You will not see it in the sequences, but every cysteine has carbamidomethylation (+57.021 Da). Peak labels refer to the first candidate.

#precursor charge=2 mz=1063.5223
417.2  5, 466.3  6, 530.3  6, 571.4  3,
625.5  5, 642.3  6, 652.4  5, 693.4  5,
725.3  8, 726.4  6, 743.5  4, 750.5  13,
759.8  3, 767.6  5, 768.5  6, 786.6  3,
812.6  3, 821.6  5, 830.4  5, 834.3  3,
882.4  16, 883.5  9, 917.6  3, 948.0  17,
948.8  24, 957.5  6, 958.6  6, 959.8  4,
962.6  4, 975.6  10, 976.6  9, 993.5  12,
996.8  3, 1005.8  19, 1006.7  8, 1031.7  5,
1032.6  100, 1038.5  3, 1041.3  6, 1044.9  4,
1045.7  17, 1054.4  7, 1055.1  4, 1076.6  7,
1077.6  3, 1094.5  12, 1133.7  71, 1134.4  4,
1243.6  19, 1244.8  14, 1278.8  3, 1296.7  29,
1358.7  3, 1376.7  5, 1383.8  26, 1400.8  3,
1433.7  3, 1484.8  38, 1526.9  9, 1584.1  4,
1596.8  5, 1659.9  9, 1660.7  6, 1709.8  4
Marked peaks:
* 417.2 = y3 +ELR
* 530.3 = y4 +L
* 693.4 = y5 +Y
* 750.5 = y6 +G
* 821.6 = y7 +A
* 1032.6 = y9 +PN
* 1133.7 = y10 +T
* 1296.7 = y11 +Y
* 1383.8 = y12 +S
* 1484.8 = y13 +T
* 642.3 = b6
* 743.5 = b7 +T
* 830.4 = b8 +S
* 993.5 = b9 +Y
* 1094.5 = b10 +T
* 1376.7 = b13 +PNA
* 1433.7 = b14 +G
* 1596.8 = b15 +Y
* 1709.8 = b16 +L
* 917.6 = y8-H2O
* 1278.8 = y11-H2O
* 625.5 = b6-NH3
* 725.3 = b7-H2O
* 975.6 = b9-H2O
* 1076.6 = b10-H2O
* 1358.7 = b13-H2O
Interpretation: AIDENVTSYTPNAGYLELR
Confidence in the match: secure, 99%
Elemental formula: C93H144N24O33
Theoretical neutral mass: 2125.0328 Da
Precursor error: -1.3 ppm
Share of listed intensity explained: 58%
Bonds covered: 10 of 18
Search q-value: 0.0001
Protein's organism: Bacillus subtilis
Order not fixed by the main ion series: A1-V6, P11-N12, E17-R19

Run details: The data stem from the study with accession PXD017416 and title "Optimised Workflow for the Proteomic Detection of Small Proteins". Sample organism: Bacillus subtilis subsp. subtilis str. 168. Experimental condition: strain: 168 trp+; material: cells; extract: trypsin digest; method: LTQ Orbitrap Elite, CID. The peptides come from proteins digested with trypsin. The method of fragmentation was CID. Fragment tolerance: 0.5 m/z.